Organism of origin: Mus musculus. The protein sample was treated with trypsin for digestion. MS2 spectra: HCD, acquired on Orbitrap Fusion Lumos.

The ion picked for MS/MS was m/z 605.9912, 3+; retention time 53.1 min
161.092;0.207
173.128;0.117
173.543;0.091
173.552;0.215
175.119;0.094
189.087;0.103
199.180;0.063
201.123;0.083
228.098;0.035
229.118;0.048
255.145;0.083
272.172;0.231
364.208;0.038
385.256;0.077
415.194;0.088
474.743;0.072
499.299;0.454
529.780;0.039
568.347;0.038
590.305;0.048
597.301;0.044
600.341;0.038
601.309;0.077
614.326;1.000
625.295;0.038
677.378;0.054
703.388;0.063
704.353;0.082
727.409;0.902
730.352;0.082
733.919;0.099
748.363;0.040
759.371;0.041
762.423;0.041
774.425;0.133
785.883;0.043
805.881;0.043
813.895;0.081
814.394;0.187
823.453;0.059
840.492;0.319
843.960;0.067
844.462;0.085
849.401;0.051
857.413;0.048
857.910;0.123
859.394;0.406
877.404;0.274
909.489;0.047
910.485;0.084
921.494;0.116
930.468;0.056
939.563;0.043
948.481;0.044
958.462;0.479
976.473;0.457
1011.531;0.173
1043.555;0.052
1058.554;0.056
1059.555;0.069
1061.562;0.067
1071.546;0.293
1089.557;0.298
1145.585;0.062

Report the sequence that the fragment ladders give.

Neutral mass 1814.952 Da (precursor m/z 605.9912, 3+).

Series: y; read from: C-terminus; start: water plus a proton (19.018):
y1 175.119: +156.101 = R
y2 272.172: +97.053 = P
y3 385.256: +113.084 = L/I
y4 499.299: +114.043 = N
y5 614.326: +115.027 = D
y6 727.409: +113.083 = L/I
y7 840.492: +113.083 = L/I
y8 939.563: +99.071 = V
Between the last y ion and the whole peptide (MH+): 876.40 = a gap, left open

b series, read from the N-terminus, beginning at a proton (1.007):
b(n) 748.363: +747.356 = a gap, left open
b(n) 877.404: +129.041 = E
b(n) 976.473: +99.069 = V
b(n) 1089.557: +113.084 = L/I

Partial sequence: {747.356}EVLLDNLPR. Each L may be isoleucine.

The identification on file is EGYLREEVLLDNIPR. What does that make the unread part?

EGYLRE accounts for the 747.356 gap (calc. 747.355).
The peptide's calculated mass is 1814.953 Da.

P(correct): 0.99
Peak assignments: 175.119 y(1)+; 201.123 int EV-CO; 229.118 int EV; 255.145 y(2)-NH3+; 272.172 y(2)+; 364.208 y(6)++; 385.256 y(3)+; 415.194 int REE; 499.299 y(4)+; 597.301 y(5)-NH3+; 601.309 b(5)-H2O+; 614.326 y(5)+; 677.378 y(11)++; 727.409 y(6)+; 730.352 b(6)-H2O+; 733.919 y(12)++; 748.363 b(6)+; 840.492 y(7)+; 843.960 y(14)++; 844.462 y(14)++ isotope; 859.394 b(7)-H2O+; 877.404 b(7)+; 939.563 y(8)+; 948.481 a(8)+; 958.462 b(8)-H2O+; 976.473 b(8)+; 1061.562 a(9)+; 1071.546 b(9)-H2O+; 1089.557 b(9)+